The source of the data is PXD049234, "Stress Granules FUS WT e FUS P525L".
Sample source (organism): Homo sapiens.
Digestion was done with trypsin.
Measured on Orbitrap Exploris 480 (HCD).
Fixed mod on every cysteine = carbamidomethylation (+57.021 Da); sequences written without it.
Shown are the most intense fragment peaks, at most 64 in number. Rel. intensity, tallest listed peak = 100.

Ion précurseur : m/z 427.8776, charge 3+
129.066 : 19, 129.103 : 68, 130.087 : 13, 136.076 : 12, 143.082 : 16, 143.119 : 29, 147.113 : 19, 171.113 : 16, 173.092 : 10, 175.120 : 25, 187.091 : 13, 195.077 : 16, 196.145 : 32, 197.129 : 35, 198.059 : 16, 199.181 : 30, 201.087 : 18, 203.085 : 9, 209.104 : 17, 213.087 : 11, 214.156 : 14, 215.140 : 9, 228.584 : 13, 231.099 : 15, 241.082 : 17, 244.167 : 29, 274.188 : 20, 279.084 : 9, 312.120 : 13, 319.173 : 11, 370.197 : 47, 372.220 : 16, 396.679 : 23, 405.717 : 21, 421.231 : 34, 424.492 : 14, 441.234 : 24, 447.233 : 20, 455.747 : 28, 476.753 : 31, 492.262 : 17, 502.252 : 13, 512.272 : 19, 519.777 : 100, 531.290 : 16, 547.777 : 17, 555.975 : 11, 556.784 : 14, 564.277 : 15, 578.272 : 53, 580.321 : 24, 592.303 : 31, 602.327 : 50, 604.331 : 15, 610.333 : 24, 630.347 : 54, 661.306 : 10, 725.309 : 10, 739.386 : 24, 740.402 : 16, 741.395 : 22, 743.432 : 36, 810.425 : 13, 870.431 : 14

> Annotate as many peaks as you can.
| m/z | ion |
|---|---|
| 175.120 | y1 |
| 274.188 | y2 |
| 531.290 | y4 |
| 602.327 | y5 |
| 739.386 | y6 |
| 370.197 | y6^2+ |
| 810.425 | y7 |
| 405.717 | y7^2+ |
| 441.234 | y8^2+ |
| 476.753 | y9^2+ |
| 512.272 | y10^2+ |
| 241.082 | b2-H2O |
| 312.120 | b3-H2O |
| 231.099 | a2 |

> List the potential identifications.
EEAAAAHAQEVR (99%)
Probable second peptide in the scan: MM[Oxidation]MQSGR, charge 2, m/z 428.68; its peaks: b2 279.084, y3 319.173, y4 447.233, y5 578.272, y6 725.309